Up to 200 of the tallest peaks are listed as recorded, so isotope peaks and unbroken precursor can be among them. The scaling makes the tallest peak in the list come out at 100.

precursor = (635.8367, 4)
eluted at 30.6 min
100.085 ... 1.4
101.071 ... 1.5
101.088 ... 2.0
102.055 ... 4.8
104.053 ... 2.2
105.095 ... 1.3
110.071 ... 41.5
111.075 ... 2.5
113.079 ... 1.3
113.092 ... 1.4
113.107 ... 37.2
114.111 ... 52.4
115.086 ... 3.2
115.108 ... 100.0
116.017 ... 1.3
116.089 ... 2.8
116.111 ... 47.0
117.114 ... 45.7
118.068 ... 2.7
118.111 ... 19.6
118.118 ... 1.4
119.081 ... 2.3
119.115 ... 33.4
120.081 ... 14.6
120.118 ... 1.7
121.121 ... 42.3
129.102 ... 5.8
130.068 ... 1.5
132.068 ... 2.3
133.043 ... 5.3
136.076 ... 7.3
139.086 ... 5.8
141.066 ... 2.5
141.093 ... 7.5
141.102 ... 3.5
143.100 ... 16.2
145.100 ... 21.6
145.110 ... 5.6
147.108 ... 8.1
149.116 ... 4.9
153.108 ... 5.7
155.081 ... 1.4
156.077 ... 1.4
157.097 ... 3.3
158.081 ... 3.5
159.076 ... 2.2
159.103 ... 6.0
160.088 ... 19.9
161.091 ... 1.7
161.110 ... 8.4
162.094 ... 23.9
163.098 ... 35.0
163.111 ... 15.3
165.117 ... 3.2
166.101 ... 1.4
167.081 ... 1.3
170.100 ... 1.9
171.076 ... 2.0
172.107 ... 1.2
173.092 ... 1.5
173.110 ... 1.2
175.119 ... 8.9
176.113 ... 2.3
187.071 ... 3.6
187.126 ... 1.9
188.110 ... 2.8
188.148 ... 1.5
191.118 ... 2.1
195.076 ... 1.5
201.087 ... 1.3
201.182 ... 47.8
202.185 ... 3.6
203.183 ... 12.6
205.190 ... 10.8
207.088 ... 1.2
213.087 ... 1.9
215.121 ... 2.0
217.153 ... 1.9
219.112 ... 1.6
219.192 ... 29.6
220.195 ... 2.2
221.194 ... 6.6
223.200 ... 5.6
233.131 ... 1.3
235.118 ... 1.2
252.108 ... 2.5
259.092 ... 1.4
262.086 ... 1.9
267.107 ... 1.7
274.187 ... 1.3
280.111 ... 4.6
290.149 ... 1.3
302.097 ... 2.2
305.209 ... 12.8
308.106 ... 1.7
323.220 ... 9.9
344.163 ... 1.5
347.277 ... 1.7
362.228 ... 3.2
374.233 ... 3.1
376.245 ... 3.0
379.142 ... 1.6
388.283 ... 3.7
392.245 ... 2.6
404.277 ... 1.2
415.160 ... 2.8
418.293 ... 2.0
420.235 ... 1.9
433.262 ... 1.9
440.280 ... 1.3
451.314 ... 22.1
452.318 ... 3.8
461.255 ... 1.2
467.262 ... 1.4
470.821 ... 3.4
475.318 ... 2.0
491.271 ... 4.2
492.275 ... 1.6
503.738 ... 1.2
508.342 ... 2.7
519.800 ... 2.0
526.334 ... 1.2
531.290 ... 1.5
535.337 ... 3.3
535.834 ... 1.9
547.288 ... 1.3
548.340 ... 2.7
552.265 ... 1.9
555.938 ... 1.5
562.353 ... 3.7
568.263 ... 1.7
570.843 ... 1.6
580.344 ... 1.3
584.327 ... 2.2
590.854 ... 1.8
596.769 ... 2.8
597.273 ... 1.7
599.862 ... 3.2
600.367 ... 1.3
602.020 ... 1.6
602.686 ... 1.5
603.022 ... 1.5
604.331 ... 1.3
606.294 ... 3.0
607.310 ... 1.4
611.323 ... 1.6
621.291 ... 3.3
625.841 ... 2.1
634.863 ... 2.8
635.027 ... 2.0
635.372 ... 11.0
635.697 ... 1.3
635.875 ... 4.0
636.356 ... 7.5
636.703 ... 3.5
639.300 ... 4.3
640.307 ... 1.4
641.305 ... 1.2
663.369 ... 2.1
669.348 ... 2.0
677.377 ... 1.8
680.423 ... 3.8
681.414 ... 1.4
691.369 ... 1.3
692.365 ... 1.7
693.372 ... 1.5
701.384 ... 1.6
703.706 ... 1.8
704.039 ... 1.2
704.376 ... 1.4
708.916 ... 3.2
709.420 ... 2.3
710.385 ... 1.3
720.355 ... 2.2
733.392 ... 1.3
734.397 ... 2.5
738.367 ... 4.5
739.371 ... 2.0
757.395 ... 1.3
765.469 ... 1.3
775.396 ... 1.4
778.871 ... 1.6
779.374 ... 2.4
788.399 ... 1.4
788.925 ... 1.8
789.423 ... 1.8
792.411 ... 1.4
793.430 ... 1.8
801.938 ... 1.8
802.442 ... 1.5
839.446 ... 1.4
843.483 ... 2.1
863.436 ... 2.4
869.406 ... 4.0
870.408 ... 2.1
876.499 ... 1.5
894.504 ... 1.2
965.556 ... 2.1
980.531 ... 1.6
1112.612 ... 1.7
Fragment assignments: 102.055 [imm E], 113.107 [reporter], 114.111 [reporter], 115.108 [reporter], 116.111 [reporter], 117.114 [reporter], 118.111 [reporter], 118.118 [reporter], 119.115 [reporter], 120.118 [reporter], 121.121 [reporter], 133.043 [imm C(cam)], 159.076 [a2], 187.071 [b2], 302.097 [b3], 305.209 [intact tag], 451.314 [y1], 452.318 [y1 iso1], 470.821 [y3^2], 526.334 [y4-H2O^2], 535.337 [y4^2], 535.834 [y4^2 iso1], 590.854 [y5-H2O^2], 599.862 [y5^2], 600.367 [y5^2 iso1], 708.916 [y7^2], 709.420 [y7^2 iso1], 734.397 [b4], 788.925 [y8^2], 789.423 [y8^2 iso1], 839.446 [y9^2], 863.436 [b5]
Match: ADDK(itraq8)ETC(cam)FAEEGK(itraq8)K(itraq8), probability 90%
Modified residues: an iTRAQ 8-plex tag on K4, carbamidomethylation on C7, an iTRAQ 8-plex tag on K13 and an iTRAQ 8-plex tag on K14; Theoretical neutral mass: 2539.3356 Da; Organism: Homo sapiens; Order not fixed by the main ion series: A1-D2, F8-A9, G12-K13

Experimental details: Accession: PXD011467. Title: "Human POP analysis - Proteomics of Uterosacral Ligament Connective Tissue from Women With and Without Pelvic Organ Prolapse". The biological source of the sample is Homo sapiens. Experimental condition: material: uterosacral ligament connective tissue. The proteins had been digested by trypsin. For these measurements the instrument was Q Exactive.